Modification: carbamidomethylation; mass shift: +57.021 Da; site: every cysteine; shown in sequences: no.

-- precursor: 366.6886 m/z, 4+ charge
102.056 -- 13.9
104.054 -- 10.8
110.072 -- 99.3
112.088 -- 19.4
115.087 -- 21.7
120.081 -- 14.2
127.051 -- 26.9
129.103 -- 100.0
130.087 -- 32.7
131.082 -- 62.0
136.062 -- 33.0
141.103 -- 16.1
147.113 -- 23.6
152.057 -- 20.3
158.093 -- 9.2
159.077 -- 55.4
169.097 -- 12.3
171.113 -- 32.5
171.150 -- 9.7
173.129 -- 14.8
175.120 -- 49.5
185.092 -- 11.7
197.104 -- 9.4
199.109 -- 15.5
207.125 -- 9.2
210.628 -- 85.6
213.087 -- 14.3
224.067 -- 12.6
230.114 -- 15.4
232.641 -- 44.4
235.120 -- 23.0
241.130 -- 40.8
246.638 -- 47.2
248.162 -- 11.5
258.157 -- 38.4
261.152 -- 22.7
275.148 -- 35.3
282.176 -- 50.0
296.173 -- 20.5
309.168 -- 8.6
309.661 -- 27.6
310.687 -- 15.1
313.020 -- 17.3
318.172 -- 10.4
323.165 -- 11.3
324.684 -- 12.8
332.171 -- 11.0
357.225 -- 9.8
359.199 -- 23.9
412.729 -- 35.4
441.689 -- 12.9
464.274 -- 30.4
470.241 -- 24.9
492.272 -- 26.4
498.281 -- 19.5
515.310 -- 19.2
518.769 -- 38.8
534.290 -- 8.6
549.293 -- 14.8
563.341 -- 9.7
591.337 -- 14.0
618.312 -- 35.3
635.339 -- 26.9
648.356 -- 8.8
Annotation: 175.120 is y1+ | 515.310 is y4+ | 258.157 is y4++ | 412.729 is y7++ | 470.241 is y8++ | 518.769 is y9++ | 159.077 is b2+ | 230.114 is b3+ | 158.093 is y1-NH3+ | 498.281 is y4-NH3+ | 635.339 is y5-NH3+ | 318.172 is y5-NH3++ | 131.082 is a2+ | 110.072 is imm(H) | 112.088 is imm(R-NH3)
Possible sequences: {"SAAPTPDTAHPSRR": "very strong"}
Mods: none
Mass error: -1.6 ppm
Intensity explained: 32%
Cleavages seen: 7 of 13
Protein match: Uncharacterized protein (NCU05602, Q7S6W3)
Location: 508-521
Protein's organism: Neurospora crassa
Neutral mass: 1462.725 Da
Stretches of unproven order: S1-A2, P4-T5, T8-H10, P11-R13

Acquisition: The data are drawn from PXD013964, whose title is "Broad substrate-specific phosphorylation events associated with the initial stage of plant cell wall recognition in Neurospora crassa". The sample comes from Neurospora crassa. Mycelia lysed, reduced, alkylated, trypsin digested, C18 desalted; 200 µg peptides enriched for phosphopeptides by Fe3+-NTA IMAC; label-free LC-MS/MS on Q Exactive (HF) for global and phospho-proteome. Protease used: trypsin.